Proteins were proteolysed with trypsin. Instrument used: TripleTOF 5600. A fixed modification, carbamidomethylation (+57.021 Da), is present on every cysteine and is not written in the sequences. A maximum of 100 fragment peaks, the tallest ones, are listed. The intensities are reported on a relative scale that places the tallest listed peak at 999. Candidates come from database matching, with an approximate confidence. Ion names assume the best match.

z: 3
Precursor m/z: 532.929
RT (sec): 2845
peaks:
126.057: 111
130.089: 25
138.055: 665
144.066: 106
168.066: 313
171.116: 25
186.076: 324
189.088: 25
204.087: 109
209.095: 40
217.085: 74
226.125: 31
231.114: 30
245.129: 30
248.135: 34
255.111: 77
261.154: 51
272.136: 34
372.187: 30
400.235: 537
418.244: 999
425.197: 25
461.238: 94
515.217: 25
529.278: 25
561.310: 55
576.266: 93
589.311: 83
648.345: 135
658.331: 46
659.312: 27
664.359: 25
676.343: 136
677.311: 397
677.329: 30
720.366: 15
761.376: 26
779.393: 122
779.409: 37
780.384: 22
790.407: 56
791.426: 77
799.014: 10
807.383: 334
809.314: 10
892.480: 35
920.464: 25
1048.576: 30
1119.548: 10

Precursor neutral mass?
Taking the proton mass 1.00728 off the m/z and then multiplying by 3 gives 1595.765 Da.

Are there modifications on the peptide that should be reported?
None to report.

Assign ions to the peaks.
130.09 y1-17, 255.11 b2-17, 261.15 y2, 272.14 b2, 372.19 y3-18, 461.24 y4, 576.27 y5, 589.31 b5, 648.35 a6, 658.33 b6-18, 659.31 b6-17, 676.34 b6, 677.31 y6, 779.39 a7, 807.38 b7, 920.46 b8

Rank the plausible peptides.
* DRIGFSMITDAENK (confidence 0.99)